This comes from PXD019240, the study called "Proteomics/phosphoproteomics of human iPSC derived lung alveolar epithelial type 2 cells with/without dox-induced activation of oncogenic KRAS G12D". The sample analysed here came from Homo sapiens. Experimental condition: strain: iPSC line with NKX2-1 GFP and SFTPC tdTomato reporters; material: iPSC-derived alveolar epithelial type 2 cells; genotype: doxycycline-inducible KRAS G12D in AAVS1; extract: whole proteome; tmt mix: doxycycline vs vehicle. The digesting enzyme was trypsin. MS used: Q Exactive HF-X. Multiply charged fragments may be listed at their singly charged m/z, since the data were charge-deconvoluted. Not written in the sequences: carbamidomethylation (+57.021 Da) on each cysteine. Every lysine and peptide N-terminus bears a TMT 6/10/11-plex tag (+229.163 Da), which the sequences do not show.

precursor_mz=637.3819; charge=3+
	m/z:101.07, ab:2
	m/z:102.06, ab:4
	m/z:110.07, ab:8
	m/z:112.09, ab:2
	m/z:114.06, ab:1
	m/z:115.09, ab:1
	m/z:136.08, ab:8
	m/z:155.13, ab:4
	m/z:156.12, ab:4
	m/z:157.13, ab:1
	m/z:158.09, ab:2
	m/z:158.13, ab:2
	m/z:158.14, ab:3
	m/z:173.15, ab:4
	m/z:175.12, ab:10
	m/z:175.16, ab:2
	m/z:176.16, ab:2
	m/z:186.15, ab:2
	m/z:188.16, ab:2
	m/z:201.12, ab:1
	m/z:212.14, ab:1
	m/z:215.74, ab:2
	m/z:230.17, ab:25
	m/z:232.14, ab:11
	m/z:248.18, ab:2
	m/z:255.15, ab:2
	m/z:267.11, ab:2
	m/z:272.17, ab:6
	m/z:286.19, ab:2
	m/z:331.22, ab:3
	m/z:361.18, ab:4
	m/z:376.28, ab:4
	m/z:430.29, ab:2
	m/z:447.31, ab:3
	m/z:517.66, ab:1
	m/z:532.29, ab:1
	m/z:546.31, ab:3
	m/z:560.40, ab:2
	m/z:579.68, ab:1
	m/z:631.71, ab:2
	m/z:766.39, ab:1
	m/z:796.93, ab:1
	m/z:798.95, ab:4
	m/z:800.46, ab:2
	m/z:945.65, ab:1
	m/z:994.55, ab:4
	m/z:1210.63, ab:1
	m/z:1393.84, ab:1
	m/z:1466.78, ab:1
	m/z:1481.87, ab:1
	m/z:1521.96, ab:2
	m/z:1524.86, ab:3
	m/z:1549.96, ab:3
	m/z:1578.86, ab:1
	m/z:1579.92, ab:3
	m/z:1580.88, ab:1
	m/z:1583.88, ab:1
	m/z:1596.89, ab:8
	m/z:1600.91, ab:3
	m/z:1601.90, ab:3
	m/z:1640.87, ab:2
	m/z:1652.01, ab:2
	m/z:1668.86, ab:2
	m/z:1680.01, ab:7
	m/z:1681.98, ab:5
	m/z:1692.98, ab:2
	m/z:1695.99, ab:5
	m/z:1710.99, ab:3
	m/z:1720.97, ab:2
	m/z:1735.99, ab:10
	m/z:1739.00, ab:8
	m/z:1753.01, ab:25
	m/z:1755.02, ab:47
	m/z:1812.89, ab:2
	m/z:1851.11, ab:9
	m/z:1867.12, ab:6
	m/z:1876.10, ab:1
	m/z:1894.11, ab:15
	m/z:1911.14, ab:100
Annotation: y1 (175.12), y2 (232.14), y3 (361.18), y6 (994.55), y9 (1579.92), b1 (331.22), b2 (430.29), b7 (1549.96), y1-NH3 (158.09), a7 (1521.96), parent-NH3 3+ (631.71), Imm-E (102.06), Imm-R-NH3 (112.09), intact tag (230.17)
First choice: TVKEFKEEGR (90%)
Mods: only the fixed ones
Molecular formula: C77[13C]12H147N18[15N]3O24
Monoisotopic mass: 1909.1241 Da
Cleavages seen: 6 of 9
Source protein: Coiled-coil domain-containing protein 93 (CCDC93, Q567U6)
Location: 608-617
Species: Homo sapiens
Measured neutral mass: 1909.124 Da
Order taken from the database: K3-E4, F5-E7